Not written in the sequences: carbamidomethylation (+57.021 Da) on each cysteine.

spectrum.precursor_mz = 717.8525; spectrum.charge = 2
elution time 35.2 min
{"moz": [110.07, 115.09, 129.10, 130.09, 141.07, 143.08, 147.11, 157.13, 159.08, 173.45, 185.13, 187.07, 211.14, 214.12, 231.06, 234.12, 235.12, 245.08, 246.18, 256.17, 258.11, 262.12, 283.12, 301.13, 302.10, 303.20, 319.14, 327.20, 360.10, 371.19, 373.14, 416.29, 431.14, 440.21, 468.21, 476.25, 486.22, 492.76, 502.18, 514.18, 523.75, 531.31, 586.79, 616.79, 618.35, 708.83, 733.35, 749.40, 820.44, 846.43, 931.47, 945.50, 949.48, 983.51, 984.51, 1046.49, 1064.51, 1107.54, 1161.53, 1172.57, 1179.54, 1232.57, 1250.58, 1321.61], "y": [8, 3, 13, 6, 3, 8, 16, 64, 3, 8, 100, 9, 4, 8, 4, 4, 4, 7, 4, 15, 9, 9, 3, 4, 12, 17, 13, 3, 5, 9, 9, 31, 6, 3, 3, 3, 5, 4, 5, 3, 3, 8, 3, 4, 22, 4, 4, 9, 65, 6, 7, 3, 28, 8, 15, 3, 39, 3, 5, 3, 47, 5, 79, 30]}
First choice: IAADDETTSDLGVK, 99%
Modified residues: none | Intensity explained: 83% | Protein: Beta-ketoacyl-[acyl-carrier-protein] synthase III (fabH, A0AA86DYF7) | Precursor neutral mass: 1433.690 Da
Peaks accounted for: 115.09 (internal AA-CO); 129.10 (y1-H2O); 130.09 (y1-NH3); 143.08 (internal AA); 147.11 (y1); 157.13 (a2); 159.08 (internal AD-CO); 185.13 (b2); 187.07 (internal AD); 231.06 (internal DD); 245.08 (internal DE); 246.18 (y2); 256.17 (b3); 258.11 (internal AAD); 302.10 (internal ADD); 303.20 (y3); 360.10 (internal DDE); 371.19 (b4); 373.14 (internal AADD); 416.29 (y4); 431.14 (internal ADDE); 468.21 (b5-H2O); 486.22 (b5); 523.75 (y10-H2O 2+); 531.31 (y5); 616.79 (y12-H2O 2+); 618.35 (y6); 820.44 (y8); 931.47 (y9-H2O); 949.48 (y9); 1046.49 (y10-H2O); 1064.51 (y10); 1161.53 (y11-H2O); 1179.54 (y11); 1232.57 (y12-H2O); 1250.58 (y12); 1321.61 (y13)

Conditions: The study covers Sulfurospirillum multivorans and Sulfurospirillum cavolei NBRC 109482. The sample: material: cells; extract: crude extract, short SDS gel cleanup. The peptides come from proteins digested with trypsin. MS instrument: Orbitrap Fusion | fragmentation: HCD.